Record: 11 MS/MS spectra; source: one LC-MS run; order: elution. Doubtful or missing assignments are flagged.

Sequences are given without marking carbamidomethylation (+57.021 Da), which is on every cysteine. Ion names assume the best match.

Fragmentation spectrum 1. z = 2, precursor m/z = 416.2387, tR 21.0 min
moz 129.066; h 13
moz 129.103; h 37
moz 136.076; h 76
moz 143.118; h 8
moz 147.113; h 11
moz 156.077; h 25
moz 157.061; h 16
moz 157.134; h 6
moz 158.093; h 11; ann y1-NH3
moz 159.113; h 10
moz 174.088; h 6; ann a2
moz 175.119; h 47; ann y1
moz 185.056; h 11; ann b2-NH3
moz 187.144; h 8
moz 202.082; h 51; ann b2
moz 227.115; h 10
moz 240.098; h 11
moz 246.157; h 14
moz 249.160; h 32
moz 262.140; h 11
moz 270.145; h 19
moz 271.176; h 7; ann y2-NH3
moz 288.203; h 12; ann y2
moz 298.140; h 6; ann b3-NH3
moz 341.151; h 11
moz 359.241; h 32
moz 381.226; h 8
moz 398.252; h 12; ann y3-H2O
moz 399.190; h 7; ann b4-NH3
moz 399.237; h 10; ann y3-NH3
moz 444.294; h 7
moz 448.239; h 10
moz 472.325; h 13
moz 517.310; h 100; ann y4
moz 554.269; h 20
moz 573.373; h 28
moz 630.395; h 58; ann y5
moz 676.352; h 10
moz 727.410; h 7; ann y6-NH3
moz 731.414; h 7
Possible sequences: {"SNITQLR": "likely, 80%"}

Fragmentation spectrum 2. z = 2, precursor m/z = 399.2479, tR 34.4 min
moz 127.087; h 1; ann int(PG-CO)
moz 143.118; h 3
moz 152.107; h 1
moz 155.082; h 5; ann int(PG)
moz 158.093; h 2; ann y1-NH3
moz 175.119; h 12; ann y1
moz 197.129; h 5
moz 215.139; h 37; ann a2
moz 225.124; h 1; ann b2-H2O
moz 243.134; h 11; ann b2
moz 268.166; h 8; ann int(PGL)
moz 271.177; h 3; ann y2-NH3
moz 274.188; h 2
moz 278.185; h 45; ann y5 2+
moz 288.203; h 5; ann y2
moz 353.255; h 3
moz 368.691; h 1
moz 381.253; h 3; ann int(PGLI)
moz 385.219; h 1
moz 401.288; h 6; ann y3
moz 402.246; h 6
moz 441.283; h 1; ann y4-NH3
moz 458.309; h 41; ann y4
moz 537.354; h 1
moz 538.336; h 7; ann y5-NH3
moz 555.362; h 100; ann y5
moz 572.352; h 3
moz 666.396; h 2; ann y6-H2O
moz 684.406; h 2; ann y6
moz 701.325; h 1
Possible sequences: {"LEPGLIR": "very likely, 95%"}

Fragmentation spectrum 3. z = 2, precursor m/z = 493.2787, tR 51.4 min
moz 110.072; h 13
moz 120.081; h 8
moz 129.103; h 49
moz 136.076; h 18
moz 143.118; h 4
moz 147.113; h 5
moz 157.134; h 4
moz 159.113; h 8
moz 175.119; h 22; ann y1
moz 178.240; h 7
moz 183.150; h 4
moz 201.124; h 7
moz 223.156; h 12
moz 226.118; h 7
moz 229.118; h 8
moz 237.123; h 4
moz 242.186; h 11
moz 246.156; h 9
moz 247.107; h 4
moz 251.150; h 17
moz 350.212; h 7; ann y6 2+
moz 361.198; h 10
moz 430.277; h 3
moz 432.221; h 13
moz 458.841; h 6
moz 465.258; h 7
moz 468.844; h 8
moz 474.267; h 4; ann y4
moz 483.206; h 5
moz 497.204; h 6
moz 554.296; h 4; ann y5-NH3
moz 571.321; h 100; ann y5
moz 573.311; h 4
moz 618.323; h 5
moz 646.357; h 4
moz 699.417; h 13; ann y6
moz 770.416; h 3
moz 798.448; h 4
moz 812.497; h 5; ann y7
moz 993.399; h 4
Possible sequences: {"[Acetyl]-MLKPLADR": "very likely, 95%"}

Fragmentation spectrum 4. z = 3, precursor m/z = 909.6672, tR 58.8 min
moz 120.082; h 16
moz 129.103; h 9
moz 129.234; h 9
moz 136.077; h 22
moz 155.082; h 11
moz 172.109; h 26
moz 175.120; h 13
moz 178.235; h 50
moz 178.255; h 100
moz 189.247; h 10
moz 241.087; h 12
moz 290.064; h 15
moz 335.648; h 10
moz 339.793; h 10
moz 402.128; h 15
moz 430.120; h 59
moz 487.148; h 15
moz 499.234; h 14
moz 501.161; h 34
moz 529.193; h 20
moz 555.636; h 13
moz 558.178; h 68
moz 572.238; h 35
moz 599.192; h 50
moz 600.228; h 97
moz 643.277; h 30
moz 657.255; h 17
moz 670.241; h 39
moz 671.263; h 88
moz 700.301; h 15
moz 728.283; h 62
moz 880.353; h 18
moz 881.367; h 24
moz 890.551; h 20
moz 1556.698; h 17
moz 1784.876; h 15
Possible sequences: no reliable match

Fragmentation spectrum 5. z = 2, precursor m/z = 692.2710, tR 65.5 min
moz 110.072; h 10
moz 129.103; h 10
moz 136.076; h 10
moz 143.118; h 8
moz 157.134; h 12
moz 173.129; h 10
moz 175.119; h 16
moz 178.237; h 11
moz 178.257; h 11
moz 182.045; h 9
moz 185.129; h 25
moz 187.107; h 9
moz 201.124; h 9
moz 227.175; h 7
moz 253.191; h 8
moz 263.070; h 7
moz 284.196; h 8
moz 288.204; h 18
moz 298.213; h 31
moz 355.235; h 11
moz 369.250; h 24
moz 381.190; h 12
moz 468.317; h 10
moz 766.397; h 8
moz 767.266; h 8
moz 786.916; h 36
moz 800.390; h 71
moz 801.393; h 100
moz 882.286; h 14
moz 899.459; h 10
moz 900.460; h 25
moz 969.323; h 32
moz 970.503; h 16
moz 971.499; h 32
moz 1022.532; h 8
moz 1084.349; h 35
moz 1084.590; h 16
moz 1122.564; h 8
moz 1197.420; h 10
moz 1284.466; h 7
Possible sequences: unknown

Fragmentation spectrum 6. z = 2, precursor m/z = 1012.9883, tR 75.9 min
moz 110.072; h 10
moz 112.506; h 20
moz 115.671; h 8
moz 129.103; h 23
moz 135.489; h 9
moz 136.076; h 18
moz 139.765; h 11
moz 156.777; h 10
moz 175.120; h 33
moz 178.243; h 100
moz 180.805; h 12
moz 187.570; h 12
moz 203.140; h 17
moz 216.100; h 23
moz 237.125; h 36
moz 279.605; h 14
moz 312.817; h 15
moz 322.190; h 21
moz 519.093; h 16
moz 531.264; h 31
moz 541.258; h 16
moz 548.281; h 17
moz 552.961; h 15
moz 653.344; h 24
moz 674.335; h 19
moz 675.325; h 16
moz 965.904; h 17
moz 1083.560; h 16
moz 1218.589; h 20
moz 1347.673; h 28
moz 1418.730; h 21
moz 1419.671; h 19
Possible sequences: no confident match

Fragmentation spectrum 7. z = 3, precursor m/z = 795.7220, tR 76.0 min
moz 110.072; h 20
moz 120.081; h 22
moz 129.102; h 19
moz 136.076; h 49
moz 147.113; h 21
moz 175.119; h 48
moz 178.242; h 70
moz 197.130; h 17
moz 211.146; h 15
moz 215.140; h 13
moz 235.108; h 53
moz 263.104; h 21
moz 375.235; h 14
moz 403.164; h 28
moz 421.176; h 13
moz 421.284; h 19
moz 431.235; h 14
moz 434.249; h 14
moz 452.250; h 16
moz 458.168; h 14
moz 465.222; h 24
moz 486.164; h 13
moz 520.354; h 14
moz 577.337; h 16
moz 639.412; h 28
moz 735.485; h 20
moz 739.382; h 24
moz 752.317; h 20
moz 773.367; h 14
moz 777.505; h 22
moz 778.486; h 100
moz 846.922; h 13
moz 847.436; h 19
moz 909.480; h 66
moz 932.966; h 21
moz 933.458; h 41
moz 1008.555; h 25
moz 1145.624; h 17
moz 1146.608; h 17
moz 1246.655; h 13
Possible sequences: no confident match

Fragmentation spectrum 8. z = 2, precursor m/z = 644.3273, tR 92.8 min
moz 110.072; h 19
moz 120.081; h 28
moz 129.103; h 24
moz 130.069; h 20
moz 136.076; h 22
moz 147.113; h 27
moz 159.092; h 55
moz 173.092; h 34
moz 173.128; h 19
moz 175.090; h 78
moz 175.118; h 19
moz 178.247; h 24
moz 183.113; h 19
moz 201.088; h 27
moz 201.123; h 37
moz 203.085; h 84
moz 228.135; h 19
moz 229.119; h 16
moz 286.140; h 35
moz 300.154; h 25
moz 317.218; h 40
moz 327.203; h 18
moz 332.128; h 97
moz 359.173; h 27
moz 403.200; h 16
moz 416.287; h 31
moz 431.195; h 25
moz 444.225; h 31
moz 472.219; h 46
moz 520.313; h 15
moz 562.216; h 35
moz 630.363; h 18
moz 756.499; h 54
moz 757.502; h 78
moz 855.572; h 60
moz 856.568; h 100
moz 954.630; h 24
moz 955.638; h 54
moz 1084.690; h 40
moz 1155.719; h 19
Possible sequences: no reliable match
Several fragments fit a peptide of similar m/z: MAEVVLNIVGIK [z=2] - 147.113 y1 | 203.085 b2 | 317.218 y3 | 332.128 b3 | 416.287 y4 | 431.195 b4 | 756.499 y7 | 855.572 y8 | 954.630 y9

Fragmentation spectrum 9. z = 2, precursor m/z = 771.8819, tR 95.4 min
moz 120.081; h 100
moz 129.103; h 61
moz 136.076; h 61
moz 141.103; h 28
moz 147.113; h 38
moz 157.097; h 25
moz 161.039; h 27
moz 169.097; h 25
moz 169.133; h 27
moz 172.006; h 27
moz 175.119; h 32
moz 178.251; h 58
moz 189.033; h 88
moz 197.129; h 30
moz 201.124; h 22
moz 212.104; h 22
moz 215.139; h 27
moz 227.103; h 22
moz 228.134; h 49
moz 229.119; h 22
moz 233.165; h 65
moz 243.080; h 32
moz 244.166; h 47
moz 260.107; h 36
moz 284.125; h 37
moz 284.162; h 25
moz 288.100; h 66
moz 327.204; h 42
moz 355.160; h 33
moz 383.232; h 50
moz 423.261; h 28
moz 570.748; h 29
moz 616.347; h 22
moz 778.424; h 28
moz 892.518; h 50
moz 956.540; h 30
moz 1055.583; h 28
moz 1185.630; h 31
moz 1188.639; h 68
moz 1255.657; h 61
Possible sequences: unidentified

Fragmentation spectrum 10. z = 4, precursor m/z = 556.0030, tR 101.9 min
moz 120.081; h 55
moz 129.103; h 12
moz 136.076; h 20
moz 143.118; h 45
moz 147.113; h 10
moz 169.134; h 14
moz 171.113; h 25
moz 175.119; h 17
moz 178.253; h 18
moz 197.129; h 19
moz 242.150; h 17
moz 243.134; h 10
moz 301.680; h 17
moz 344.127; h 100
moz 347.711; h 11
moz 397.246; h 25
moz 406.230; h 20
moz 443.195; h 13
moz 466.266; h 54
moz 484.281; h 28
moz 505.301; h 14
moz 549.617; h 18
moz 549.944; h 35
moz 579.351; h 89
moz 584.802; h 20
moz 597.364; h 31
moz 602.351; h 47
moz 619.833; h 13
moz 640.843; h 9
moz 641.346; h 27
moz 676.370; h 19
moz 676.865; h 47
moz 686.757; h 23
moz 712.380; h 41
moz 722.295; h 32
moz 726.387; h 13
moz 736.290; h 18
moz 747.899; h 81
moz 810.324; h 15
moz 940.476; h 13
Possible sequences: no peptide assigned

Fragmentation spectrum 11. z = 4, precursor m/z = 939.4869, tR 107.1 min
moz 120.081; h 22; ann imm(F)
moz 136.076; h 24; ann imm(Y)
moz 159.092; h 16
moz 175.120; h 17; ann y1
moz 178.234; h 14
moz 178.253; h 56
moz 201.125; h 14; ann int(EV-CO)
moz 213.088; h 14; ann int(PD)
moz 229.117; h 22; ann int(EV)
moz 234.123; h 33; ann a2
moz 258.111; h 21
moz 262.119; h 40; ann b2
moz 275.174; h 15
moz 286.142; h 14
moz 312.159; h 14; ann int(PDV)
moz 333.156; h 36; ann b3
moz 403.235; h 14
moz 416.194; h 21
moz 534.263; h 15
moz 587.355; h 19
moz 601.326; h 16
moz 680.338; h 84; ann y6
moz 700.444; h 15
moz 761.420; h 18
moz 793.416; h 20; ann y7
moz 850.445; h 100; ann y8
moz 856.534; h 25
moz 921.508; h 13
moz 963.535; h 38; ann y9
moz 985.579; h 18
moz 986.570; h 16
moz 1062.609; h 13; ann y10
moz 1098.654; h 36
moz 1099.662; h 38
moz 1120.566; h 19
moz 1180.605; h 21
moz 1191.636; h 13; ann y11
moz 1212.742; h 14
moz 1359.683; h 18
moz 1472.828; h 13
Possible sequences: {"NFAPDVVFNALHGKPGEDGSVQGLLEVLGLPYTGSR selected as M+1": "very likely, 90%"}

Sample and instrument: This sample is of Moorella thermoacetica ATCC 39073 origin. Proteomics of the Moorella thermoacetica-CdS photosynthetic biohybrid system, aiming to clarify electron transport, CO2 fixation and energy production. Recorded for this sample: strain: ATCC 39073. Proteins were cut into peptides with trypsin. Measured on Orbitrap Fusion Lumos (HCD).